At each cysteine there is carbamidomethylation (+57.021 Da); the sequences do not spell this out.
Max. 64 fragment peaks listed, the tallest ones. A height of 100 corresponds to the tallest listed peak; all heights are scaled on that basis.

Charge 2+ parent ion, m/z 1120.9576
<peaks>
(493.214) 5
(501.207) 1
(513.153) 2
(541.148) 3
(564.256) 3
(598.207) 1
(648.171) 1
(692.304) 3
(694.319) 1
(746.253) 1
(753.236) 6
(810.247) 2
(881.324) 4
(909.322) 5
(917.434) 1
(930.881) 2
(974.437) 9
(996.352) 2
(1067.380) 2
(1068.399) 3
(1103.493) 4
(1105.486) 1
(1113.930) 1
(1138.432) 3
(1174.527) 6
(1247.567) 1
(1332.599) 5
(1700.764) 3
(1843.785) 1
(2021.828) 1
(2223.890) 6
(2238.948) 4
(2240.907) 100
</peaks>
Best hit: YGCCPDGVSAAEGPQQAGCTR (confident)
Molecular formula: C88H137N29O34S3 | Calculated monoisotopic mass: 2239.9045 Da | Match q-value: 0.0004 | Species: Mus musculus
Matched peaks: 493.214 = y4+ | 564.256 = y5+ | 692.304 = y6+ | 917.434 = y8+ | 974.437 = y9+ | 1103.493 = y10+ | 1174.527 = y11+ | 1332.599 = y13+ | 1700.764 = y17+ | 541.148 = b4+ | 753.236 = b6+ | 810.247 = b7+ | 909.322 = b8+ | 996.352 = b9+ | 1067.380 = b10+ | 1138.432 = b11+ | 1843.785 = y18-NH3+ | 881.324 = a8+ | 2240.907 = prec+

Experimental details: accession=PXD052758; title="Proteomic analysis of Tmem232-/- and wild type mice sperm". The sample material stems from Mus musculus. Sperm lysed in 8 M urea with protease inhibitors, sonicated, BCA-quantified, trypsin-digested, TMT-labelled; UPLC coupled to timsTOF Pro; MaxQuant search against UniProt mouse. Sample details: material: sperm from caudal epididymis; time: 8 weeks old; multiplexed genotypes: Tmem232 knockout and wild type. Cleavage enzyme: trypsin. For these measurements the instrument was timsTOF Pro. Where isotope peaks gave a fragment's charge, it was converted to its singly charged m/z.